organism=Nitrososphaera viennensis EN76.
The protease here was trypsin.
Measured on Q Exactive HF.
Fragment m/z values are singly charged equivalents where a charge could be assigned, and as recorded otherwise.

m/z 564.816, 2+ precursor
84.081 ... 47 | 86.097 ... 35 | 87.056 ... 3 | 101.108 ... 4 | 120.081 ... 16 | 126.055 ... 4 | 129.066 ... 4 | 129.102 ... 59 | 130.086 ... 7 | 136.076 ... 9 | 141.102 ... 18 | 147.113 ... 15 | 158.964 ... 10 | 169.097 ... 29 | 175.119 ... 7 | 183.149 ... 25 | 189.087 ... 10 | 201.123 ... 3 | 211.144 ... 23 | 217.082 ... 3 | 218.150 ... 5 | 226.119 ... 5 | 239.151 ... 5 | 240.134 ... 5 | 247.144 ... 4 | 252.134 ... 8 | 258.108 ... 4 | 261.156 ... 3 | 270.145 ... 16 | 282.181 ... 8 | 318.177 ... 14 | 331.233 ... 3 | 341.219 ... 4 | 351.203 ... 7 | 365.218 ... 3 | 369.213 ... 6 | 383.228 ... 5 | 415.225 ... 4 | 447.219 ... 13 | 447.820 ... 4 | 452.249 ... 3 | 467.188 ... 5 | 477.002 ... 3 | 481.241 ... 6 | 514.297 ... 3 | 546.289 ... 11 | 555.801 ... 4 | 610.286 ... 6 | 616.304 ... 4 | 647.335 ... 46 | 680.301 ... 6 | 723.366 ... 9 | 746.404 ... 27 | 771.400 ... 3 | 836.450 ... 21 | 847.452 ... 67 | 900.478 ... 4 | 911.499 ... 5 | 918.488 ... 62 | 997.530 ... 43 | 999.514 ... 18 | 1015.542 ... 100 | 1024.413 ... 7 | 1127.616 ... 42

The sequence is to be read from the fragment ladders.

The 2+ precursor ion, m/z 564.816, has neutral mass 1127.617 Da.

The y-ion series, read from the C-terminus, with a start of 19.018 (water plus a proton):
y1 147.113: +128.095 = K
y2 261.156: +114.043 = N
y3 318.177: +57.021 = G
y4 447.219: +129.042 = E
y5 546.289: +99.070 = V
y6 647.335: +101.046 = T
y7 746.404: +99.069 = V
y8 847.452: +101.048 = T
y9 918.488: +71.036 = A
y10 1015.542: +97.054 = P
From the end of the y ladder to the whole peptide (MH+): 113.08 = L/I

b series from the N-terminal end, starting value H+ (1.007):
b2 211.144: +210.137 = a gap that could be L/I + P
b3 282.181: +71.037 = A
b4 383.228: +101.047 = T

The matching sequence is LPATVTVEGNK, which has a calculated mass of 1127.619 Da. Telling L from I takes more than these masses.

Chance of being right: 99%
Peak identities: 84.08 imm. K-NH3, 86.10 imm. L/I, 87.06 imm. N, 101.11 imm. K, 129.10 y_1-H2O, 130.09 y_1-NH3, 141.10 PA-CO internal, 147.11 y_1, 169.10 PA internal, 183.15 a_2, 201.12 TV internal, 211.14 b_2, 252.13 PAT-H2O internal, 261.16 y_2, 270.15 PAT internal, 282.18 b_3, 318.18 y_3, 365.22 b_4-H2O, 369.21 PATV internal, 383.23 b_4, 415.23 y_8-H2O²⁺, 447.22 y_4, 546.29 y_5, 647.34 y_6, 746.40 y_7, 847.45 y_8, 900.48 y_9-H2O, 918.49 y_9, 997.53 y_10-H2O, 1015.54 y_10